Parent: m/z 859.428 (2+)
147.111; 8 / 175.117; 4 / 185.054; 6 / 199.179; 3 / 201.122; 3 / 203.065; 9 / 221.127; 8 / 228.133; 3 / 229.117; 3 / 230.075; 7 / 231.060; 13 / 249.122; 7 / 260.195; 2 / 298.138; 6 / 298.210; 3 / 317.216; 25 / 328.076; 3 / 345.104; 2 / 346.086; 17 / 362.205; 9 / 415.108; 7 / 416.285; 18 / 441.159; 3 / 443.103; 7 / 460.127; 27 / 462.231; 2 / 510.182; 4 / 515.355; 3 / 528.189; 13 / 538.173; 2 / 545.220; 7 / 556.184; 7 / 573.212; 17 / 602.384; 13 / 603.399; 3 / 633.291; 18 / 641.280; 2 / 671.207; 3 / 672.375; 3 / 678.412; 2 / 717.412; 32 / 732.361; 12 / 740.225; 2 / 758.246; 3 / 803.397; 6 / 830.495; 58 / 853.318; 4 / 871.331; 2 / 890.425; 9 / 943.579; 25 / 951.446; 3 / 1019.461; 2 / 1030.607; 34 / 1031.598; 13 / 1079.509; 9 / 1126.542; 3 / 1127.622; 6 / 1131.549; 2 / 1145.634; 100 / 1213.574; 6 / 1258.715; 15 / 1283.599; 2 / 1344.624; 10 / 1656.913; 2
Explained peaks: 147.111 is y1 | 201.122 is int(SL) | 203.065 is a2 | 228.133 is int(NL) | 229.117 is int(LD) | 230.075 is int(DN) | 231.060 is b2 | 260.195 is y2 | 317.216 is y3 | 328.076 is b3-H2O | 345.104 is int(DDN) | 346.086 is b3 | 416.285 is y4 | 443.103 is b4-NH3 | 460.127 is b4 | 515.355 is y5 | 545.220 is a5 | 556.184 is b5-NH3 | 573.212 is b5 | 602.384 is y6 | 671.207 is b6-NH3 | 717.412 is y7 | 758.246 is b7-NH3 | 830.495 is y8 | 871.331 is b8-NH3 | 943.579 is y9 | 1030.607 is y10 | 1127.622 is y11-H2O | 1145.634 is y11 | 1258.715 is y12
Leading candidate: DDDNLDSLLDSVVGLK
Estimated confidence: very strong
Mods: none
Elemental formula: C72H120N18O30
Calculated mass: 1716.8418 Da
Bond coverage: 14 of 15
Protein match: Protein virilizer homolog (VIRMA, Q69YN4)
Protein's organism: Homo sapiens
Measured neutral mass: 1716.841 Da

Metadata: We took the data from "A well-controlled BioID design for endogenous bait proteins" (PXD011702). The sample was taken from Homo sapiens. Sample details: strain: HCT116; material: cells; treatment: doxorubicin and biotin; dose: doxorubicin 1 µM; biotin 50 µM; time: 24 h; medium: McCoy's 5A with dialyzed FBS; extract: streptavidin enrichment of biotinylated proteins. Peptides were generated by digestion with trypsin. The instrument used was Q Exactive. These are deconvoluted peaks, so an ion of higher charge, the precursor included, can appear at its 1+ m/z.